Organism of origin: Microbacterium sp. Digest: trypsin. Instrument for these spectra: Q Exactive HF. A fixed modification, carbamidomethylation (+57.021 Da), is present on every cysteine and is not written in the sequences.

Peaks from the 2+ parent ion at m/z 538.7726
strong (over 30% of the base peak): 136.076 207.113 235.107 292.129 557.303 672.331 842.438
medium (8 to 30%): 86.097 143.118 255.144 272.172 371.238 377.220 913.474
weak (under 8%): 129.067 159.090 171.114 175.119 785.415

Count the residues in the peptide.
Length: 10 residues.

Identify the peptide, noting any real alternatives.
YAGIDGEVPR [high]

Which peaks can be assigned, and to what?
- 136.076: immonium Y
- 207.113: a2
- 842.438: y8
- 672.331: y6
- 557.303: y5
- 235.107: b2
- 292.129: b3
- 143.118: GI-CO internal
- 913.474: y9
- 86.097: immonium L/I
- 272.172: y2
- 371.238: y3
- 255.144: y2-NH3
- 785.415: y7
- 175.119: y1
- 171.114: GI internal
- 129.067: AG internal

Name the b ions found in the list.
b2 and b3.

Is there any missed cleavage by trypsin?
It has none.

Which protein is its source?
2,3-bisphosphoglycerate-dependent phosphoglycerate mutase (gpm, A0A4Y4B4A3, Microbacterium maritypicum), residues 141 to 150 (shared; other genes: 2).